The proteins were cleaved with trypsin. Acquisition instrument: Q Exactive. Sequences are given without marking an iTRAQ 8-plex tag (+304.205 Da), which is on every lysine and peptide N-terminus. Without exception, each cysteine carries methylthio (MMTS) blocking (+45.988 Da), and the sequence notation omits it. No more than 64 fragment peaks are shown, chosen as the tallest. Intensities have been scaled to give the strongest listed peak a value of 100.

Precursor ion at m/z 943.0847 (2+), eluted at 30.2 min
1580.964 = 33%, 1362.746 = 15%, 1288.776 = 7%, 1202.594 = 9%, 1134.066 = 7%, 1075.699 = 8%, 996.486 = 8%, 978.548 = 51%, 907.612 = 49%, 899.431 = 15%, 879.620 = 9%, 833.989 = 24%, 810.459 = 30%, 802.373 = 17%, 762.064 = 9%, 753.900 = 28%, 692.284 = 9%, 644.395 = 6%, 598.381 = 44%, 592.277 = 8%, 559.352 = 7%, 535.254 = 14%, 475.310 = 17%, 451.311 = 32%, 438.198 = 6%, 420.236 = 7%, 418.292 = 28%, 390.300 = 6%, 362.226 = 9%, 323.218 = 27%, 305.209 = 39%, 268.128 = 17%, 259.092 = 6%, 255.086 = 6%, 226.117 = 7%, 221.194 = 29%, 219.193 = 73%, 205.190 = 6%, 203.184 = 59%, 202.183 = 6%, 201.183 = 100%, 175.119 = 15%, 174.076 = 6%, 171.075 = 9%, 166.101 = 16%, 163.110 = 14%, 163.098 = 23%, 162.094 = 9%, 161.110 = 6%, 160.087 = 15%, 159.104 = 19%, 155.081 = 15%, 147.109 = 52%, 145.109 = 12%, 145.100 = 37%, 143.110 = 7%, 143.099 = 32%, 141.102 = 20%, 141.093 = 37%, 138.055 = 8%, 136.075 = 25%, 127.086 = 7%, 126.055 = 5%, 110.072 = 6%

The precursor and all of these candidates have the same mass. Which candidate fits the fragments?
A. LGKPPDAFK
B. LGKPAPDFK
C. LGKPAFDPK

B
Ion types: b and y; matched: 7 for A, 9 for B and 7 for C.

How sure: high
Peak labels: 451.311 (y1+), 598.381 (y2+), 810.459 (y4+), 978.548 (y6+), 418.292 (b1+), 475.310 (b2+), 907.612 (b3+), 1075.699 (b5+), 644.395 (b7++), 390.300 (a1+), 879.620 (a3+), 305.209 (tag ion)